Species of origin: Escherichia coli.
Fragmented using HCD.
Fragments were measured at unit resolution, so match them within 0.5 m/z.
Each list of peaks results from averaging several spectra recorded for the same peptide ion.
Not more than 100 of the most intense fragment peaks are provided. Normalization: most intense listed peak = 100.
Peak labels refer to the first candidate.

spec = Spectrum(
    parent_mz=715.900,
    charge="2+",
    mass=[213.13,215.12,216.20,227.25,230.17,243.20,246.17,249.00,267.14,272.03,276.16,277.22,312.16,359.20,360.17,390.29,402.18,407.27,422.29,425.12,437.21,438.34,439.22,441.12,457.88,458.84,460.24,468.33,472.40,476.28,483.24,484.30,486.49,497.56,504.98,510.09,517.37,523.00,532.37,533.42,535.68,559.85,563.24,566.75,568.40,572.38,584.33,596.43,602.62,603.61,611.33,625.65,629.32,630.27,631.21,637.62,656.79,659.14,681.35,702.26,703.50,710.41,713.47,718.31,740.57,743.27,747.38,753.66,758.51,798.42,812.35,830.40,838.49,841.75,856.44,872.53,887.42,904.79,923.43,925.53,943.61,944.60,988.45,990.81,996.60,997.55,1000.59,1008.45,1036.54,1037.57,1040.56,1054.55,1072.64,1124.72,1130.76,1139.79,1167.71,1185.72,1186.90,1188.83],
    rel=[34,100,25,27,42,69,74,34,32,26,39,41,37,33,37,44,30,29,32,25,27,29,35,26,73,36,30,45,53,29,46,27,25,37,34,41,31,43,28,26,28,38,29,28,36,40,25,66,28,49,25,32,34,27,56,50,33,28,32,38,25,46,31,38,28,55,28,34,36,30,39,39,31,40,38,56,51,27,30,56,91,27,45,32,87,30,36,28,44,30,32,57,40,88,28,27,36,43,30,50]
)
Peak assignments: 246.17 (y2 +IN), 359.20 (y3 +L), 472.40 (y4 +L), 713.47 (y7 +PGS), 1188.83 (y11), 243.20 (b2 +EI), 872.53 (b8), 1072.64 (b10 +SL), 1185.72 (b11 +L), 572.38 (b5-H2O), 798.42 (b7-NH3), 215.12 (a2), 1186.90 (b11 isotope)
Peptide candidates:
- EISLM[Oxidation]KPGSLLIN, 0.99
PTMs: oxidation on M5
Calculated mass: 1429.7851 Da
Share of listed intensity explained: 17%
Protein: D-3-phosphoglycerate dehydrogenase (serA, P0A9T0)
Organism: Escherichia coli
Order not fixed by the main ion series: E1-I2, S3-K6, P7-G8, I12-N13